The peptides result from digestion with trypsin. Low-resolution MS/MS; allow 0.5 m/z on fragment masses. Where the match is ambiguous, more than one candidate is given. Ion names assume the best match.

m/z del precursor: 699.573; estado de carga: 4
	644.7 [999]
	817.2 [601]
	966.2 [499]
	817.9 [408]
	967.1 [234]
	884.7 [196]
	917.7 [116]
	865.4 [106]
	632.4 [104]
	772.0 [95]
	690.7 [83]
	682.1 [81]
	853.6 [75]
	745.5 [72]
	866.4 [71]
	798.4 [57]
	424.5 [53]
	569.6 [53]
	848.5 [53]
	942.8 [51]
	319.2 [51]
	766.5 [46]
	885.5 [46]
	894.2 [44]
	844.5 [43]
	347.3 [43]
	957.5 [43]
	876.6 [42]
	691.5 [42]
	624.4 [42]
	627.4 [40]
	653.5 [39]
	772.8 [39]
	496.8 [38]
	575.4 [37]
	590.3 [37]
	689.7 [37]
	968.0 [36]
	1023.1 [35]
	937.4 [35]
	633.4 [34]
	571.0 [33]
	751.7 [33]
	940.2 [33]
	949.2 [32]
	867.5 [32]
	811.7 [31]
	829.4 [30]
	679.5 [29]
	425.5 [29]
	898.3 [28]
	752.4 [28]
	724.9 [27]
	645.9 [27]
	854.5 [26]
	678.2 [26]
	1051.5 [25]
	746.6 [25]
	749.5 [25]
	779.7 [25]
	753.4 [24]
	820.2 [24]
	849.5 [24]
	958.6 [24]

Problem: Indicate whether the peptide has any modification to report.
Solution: Yes, it has carbamidomethylation on C1.

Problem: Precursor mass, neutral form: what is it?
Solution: By the relation M = (m/z − 1.00728) × 4, M is 2794.263 Da.

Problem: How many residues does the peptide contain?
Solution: The peptide is 24 residues long.

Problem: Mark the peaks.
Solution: b2 347.3, y5 632.4, y5 isotope 633.4, y17^3+ 644.7, y18^3+ 682.1, b6 752.4, y13^2+ 772.0, y22^3+ 817.2, b7 865.4, b7 isotope 866.4, y16^2+ 917.7, y17^2+ 966.2

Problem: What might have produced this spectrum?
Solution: C[+57.0215]WGGYKIPGAYGDTEMFTEEDIKK
Posterior probability: 99%
Close rivals: none found